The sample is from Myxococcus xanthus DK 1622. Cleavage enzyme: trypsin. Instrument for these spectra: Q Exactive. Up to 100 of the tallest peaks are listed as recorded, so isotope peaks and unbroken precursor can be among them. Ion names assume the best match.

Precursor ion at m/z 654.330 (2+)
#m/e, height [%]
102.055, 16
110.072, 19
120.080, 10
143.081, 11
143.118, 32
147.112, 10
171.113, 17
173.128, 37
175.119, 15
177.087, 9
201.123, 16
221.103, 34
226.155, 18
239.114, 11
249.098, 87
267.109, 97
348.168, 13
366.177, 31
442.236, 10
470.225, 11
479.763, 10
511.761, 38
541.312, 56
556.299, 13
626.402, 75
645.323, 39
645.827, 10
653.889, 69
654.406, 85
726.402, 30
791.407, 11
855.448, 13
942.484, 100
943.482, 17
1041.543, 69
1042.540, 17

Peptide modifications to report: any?
Negative.

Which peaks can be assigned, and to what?
a1 102.055; imm. H 110.072; internal AV-CO 143.118; internal AV 171.113; y1 175.119; a2 239.114; b2-H2O 249.098; b2 267.109; b3-H2O 348.168; b3 366.177; y4 556.299; precursor-H2O++ 645.323; precursor-H2O++ isotope 645.827; y6 726.402; y7 855.448; y8 942.484; y8 isotope 943.482; y9 1041.543; y9 isotope 1042.540

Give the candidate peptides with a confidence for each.
EHVSEAVHMLR [0.99]

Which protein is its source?
Encapsulin nanocompartment cargo protein EncB (encB, Q1D6H3), residues 54 to 64.

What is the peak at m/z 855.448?
At m/z 855.448: y7, corresponding to the last 7 residues (EAVHMLR), charge 1+.